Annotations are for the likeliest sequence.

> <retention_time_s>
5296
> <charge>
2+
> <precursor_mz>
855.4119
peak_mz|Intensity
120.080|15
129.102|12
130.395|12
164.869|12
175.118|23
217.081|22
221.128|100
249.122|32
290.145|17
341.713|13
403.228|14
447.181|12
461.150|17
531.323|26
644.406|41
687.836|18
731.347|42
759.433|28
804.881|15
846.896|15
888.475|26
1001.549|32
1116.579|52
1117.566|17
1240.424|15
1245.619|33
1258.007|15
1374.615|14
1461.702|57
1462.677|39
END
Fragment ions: y1 +R 175.118; y2 +D 290.145; y3 +I 403.228; y4 +K 531.323; y5 +I 644.406; y6 +D 759.433; y7 +E 888.475; y8 +L 1001.549; y9 +D 1116.579; y10 +E 1245.619; y11++ +E 687.836; y12 +S 1461.702; y12++ 731.347; y13++ +F 804.881; b2 +TF 249.122; b4-H2O 447.181; a2 221.128; prec-NH3++ 846.896; SE internal 217.081; SEED internal 461.150; imm(F) 120.080
Best hit: TFSEEDLEDIKIDR
Chance of being right: 99%
PTMs: none | Chemical formula: C73H116N18O29 | Cleavages seen: 13 of 13 | Organism: Bacillus atrophaeus | Neutral mass: 1708.809 Da | Residues whose order the peaks leave open: none

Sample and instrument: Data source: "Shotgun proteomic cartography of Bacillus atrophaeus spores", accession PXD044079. The sample was taken from Bacillus atrophaeus ATCC 9372. Sample conditions: strain: ATCC 9372; material: spores; extract: SDS-PAGE single band, trypsin digest. The proteins underwent trypsin digestion. The spectra were recorded on Q Exactive HF.